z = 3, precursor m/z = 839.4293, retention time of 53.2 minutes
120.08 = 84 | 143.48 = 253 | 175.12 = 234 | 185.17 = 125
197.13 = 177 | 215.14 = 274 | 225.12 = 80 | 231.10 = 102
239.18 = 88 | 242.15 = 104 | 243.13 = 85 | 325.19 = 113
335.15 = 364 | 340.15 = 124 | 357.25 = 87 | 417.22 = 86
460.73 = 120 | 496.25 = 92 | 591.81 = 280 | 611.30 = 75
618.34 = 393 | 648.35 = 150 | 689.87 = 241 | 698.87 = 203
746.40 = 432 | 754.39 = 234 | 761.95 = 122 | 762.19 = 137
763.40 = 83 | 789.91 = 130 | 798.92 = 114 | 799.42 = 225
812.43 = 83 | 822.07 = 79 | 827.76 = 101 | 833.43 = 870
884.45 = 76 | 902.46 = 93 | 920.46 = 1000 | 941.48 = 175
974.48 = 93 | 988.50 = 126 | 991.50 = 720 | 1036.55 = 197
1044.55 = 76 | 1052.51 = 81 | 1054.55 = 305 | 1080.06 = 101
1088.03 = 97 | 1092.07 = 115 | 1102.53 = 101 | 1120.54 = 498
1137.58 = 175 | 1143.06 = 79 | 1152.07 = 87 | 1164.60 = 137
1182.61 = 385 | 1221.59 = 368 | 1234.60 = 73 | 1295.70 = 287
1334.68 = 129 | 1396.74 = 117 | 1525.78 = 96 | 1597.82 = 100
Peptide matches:
1. FMTSPDTRAITLKC(triox)LTEVSNLK (30%)
Fragment matches: 1182.61 = y10, 591.81 = y10++, 1295.70 = y11, 648.35 = y11++, 1396.74 = y12, 698.87 = y12++, 1120.54 = b10, 1221.59 = b11, 611.30 = b11++, 1334.68 = b12, 1164.60 = y10-H2O, 689.87 = y12-H2O++, 746.40 = y13-H2O++, 1102.53 = b10-H2O, 833.43 = parent-H2O+++, 120.08 = imm F

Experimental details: The peptides result from digestion with trypsin. Note that the instrument was Orbitrap Ascend.